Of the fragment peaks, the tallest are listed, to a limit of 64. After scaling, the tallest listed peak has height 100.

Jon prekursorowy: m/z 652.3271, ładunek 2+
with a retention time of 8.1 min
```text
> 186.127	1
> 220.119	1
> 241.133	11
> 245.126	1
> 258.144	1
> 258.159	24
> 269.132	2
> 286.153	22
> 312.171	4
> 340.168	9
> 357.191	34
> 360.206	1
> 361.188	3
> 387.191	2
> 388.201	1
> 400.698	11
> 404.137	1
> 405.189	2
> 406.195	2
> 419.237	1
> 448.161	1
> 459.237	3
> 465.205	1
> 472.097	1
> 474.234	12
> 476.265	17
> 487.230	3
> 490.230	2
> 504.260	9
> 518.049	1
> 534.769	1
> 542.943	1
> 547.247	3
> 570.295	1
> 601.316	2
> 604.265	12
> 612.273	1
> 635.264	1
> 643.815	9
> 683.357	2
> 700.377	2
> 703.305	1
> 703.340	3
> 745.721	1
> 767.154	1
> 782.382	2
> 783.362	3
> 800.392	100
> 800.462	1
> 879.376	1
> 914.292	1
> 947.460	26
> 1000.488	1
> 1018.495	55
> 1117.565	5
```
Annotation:
y8	800.392
y10	1018.495
b3	357.191
y9	947.460
a2	258.159
b2	286.153
a4	476.265
y9++	474.234
y6	604.265
y8++	400.698
precursor-NH3++	643.815
b4	504.260
y11	1117.565
y5	547.247
y7	703.340
y3	361.188
y8-NH3	783.362
y8-H2O	782.382
b6	700.377
b5	601.316
y4	490.230
b10	1000.488
Proposed peptides: {"WVAFPVGGEGER": 0.99}
Modifications: none
Monoisotopic mass: 1302.6357 Da
Precursor error: +3.0 ppm
Share of listed intensity explained: 84%
Bond coverage: 10 of 11
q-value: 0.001
Source protein: Uncharacterized protein (CHGG_01393, Q2HEG1)
Location: 162-173

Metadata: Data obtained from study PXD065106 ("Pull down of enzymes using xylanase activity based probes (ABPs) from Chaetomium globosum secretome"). The sample was taken from Chaetomium globosum. Experimental condition: material: secretome; medium: Mandels medium with 10 g/L arabinoxylan; extract: streptavidin bead pull-down, tryptic digest. Proteins were proteolysed with trypsin. Which instrument? timsTOF HT.